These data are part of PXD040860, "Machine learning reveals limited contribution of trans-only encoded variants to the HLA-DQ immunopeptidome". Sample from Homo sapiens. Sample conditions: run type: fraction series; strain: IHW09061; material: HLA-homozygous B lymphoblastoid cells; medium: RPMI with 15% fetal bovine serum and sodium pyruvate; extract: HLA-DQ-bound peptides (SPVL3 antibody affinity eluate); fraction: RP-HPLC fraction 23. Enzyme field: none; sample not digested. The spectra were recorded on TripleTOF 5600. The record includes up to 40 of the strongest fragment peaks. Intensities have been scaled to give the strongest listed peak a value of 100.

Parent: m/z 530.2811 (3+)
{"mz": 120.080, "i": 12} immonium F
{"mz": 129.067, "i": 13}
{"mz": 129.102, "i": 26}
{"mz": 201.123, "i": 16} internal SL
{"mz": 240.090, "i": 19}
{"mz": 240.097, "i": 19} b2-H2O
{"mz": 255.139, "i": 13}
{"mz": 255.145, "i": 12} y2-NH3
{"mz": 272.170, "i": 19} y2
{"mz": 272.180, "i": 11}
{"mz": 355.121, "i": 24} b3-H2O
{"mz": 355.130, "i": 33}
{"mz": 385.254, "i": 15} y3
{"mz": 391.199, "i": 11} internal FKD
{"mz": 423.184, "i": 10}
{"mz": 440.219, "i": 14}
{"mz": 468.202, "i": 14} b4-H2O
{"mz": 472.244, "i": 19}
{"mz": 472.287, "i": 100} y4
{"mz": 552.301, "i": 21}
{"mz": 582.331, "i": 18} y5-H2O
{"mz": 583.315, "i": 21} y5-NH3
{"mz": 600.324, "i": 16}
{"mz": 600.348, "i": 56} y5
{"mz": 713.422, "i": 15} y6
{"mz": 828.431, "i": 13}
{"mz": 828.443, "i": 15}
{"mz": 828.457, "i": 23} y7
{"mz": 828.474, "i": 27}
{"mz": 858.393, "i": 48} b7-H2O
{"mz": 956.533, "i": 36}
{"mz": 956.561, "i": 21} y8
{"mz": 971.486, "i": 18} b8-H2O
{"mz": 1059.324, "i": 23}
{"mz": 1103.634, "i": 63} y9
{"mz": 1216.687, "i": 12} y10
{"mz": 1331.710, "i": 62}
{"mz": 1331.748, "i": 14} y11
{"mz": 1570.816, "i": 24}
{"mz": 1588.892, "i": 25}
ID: EQDLFKDIQSLPR, probability 99%
Modifications: none; Formula: C70H113N19O23; Precursor error: -2.6 ppm; Share of listed intensity explained: 57%; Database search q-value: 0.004; Protein match: EH domain-containing protein 1 (EHD1, Q9H4M9); Position in protein: 275-287; Stretches of unproven order: E1-Q2, P12-R13